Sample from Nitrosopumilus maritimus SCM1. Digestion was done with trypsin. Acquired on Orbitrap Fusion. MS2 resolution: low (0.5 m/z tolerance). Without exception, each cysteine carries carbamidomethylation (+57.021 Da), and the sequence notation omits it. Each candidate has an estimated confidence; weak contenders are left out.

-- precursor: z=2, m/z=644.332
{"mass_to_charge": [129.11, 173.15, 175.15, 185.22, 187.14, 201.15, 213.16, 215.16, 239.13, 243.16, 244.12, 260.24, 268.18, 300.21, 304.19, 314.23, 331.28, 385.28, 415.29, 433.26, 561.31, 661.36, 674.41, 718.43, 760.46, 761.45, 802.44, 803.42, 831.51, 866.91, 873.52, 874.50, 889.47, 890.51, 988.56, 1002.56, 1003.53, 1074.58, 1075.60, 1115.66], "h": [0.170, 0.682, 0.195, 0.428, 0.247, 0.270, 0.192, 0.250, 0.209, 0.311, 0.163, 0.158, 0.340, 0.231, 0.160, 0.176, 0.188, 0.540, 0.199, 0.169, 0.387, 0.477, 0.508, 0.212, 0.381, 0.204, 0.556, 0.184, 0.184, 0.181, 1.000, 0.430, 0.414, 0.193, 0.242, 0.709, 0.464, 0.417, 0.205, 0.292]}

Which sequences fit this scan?
ATLEAQIQEER 0.99

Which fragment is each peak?
b(2)+ = 173.15, y(1)+ = 175.15, b(3)-H2O+ = 268.18, y(2)+ = 304.19, b(4)+ = 415.29, y(3)+ = 433.26, y(4)+ = 561.31, y(5)+ = 674.41, y(6)+ = 802.44, y(6)+ iso1 = 803.42, y(7)+ = 873.52, y(7)+ iso1 = 874.50, y(8)+ = 1002.56, y(8)+ iso1 = 1003.53, y(9)+ = 1115.66

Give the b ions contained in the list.
b2 and b4.

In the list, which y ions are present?
y1, y2, y3, y4, y5, y6, y7, y8 and y9.

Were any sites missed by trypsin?
None were missed.

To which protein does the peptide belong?
Chromosome segregation ATPase-like protein (Nmar_0754, A9A4G1), residues 222 to 232.